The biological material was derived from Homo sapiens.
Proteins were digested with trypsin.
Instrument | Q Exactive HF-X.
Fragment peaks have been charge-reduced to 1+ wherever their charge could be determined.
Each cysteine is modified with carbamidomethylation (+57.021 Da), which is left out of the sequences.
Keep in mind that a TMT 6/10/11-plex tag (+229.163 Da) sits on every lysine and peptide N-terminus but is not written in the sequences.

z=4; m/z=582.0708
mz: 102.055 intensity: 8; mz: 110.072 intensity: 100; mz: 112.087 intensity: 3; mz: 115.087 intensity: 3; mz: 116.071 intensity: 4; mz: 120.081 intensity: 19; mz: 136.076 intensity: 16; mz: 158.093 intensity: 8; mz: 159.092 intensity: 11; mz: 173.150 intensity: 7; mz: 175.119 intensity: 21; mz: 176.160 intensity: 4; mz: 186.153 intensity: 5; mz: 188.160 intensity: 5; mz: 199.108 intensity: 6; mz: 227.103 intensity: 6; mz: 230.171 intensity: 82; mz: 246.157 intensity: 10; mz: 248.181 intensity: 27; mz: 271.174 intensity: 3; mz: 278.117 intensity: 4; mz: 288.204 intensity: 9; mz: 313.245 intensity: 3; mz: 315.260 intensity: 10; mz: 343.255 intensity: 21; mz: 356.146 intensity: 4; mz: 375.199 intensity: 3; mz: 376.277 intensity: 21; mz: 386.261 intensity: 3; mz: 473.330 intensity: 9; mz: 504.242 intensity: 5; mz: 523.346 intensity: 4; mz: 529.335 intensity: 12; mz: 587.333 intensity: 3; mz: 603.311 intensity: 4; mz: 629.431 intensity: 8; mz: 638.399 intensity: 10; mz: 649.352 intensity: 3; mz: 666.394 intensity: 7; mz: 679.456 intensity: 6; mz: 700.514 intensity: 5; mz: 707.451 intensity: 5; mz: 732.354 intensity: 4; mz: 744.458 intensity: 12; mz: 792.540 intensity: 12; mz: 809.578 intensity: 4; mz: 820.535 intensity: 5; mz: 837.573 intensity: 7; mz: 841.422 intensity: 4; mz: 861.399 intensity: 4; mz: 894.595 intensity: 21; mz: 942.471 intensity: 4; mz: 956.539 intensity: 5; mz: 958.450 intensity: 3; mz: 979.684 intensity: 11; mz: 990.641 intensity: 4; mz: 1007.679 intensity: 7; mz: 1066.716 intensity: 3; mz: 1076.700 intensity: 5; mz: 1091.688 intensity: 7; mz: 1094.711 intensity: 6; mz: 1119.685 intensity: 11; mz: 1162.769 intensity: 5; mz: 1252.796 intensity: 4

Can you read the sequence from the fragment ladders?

The precursor's neutral mass is 2324.254 Da, given m/z 582.0708 and charge 4+.

Reading the y ions from the C-terminus, with water plus a proton (19.018) as the start:
y1 175.119: +156.101 = R
y2 246.157: +71.038 = A
y3 375.199: +129.042 = E
y4 504.242: +129.043 = E
y5 603.311: +99.069 = V
y6 732.354: +129.043 = E
y7 861.399: +129.045 = E
y8 958.450: +97.051 = P
What remains between the final y ion and the whole peptide (MH+)? 1366.81 = residues not identified by this step

Take a proton (1.007) as the start and read the b series from the N-terminus:
b1 343.255: +342.248 = L/I with the terminal +229.16
b2 700.514: +357.259 = K(+229.16)
b3 837.573: +137.059 = H
b4 894.595: +57.022 = G
b5 1007.679: +113.084 = L/I
b6 1094.711: +87.032 = S

The complement of y 958.450 lies 273.11 from b 1094.711: a gap (could be C(+57.02) + L/I, or S + W, in either order)

So far the sequence reads LKHGLS<gap 273.11>PEEVEEAR, with masses in place of the unread parts. Leu and Ile weigh the same, so both are written L.

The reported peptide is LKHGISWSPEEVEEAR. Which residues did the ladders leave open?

273.11 Da is WS, whose residues add up to 273.111.
Total: 2324.253 Da calculated, 2324.254 Da from the precursor.

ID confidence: 0.98
Interpreted peaks: {"E immonium": 102.06, "H immonium": 110.07, "R-NH3 immonium": 112.09, "y1-NH3": 158.09, "W immonium": 159.09, "y1": 175.12, "int PE-CO": 199.11, "int PE": 227.10, "tag ion": 230.17, "y2": 246.16, "a1": 315.26, "b1": 343.26, "int PEE": 356.15, "y3": 375.20, "y4": 504.24, "y5": 603.31, "b2": 700.51, "y6": 732.35, "a3": 809.58, "b3": 837.57, "y7": 861.40, "b4": 894.60, "y8": 958.45, "a5": 979.68, "b5": 1007.68, "a6": 1066.72, "b6-H2O": 1076.70, "b6": 1094.71}